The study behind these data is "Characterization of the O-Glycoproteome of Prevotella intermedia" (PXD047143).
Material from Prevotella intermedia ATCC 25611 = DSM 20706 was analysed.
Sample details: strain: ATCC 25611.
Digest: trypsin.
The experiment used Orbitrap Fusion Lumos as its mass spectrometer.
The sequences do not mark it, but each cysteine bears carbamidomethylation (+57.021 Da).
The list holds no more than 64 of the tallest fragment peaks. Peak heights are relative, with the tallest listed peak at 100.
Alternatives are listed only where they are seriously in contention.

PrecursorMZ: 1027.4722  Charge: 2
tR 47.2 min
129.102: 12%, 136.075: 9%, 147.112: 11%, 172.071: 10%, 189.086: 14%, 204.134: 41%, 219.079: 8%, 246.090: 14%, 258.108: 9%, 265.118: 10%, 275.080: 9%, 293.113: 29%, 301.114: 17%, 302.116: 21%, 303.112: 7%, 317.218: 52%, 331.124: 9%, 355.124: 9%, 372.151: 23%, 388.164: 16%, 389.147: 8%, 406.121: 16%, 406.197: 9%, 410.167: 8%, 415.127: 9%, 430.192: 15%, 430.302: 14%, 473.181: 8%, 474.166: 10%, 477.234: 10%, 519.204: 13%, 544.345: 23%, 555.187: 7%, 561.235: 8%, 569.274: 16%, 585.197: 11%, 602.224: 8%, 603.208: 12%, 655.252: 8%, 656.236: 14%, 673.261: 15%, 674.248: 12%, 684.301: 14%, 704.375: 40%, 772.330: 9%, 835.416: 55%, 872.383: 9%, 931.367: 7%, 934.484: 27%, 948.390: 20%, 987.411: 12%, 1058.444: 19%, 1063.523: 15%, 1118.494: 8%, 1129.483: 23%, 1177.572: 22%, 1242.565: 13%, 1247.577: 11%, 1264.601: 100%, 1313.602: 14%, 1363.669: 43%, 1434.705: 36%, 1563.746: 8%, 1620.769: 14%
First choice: TSMNGEAVSNEVMCNILGK (99%)
Elemental formula: C82H140N24O31S3
Calculated monoisotopic mass: 2052.9278 Da
Assigned peaks:
* 1264.601 = y11
* 835.416 = y7
* 317.218 = y3
* 1363.669 = y12
* 204.134 = y2
* 704.375 = y6
* 1434.705 = y13
* 934.484 = y8
* 372.151 = int NGEA
* 544.345 = y5
* 1177.572 = y10
* 302.116 = b3-18
* 301.114 = int NGE
* 406.121 = int MCN
* 388.164 = int CNI
* 673.261 = b7-18
* 1063.523 = y9
* 430.192 = int VSNE
* 430.302 = y4
* 246.090 = int MN
* 1620.769 = y15
* 189.086 = b2
* 519.204 = int MCNI
* 129.102 = y1-18
* 603.208 = b6-17
* 674.248 = b7-17
* 1247.577 = y11-17
* 147.112 = y1
* 172.071 = int NG
* 474.166 = b5-17
* 772.330 = b8-18
* 258.108 = int GEA
* 275.080 = int CN
* 331.124 = int SNE
* 602.224 = b6-18
* 473.181 = b5-18
* 219.079 = int SM
* 1563.746 = y14
* 303.112 = int MNG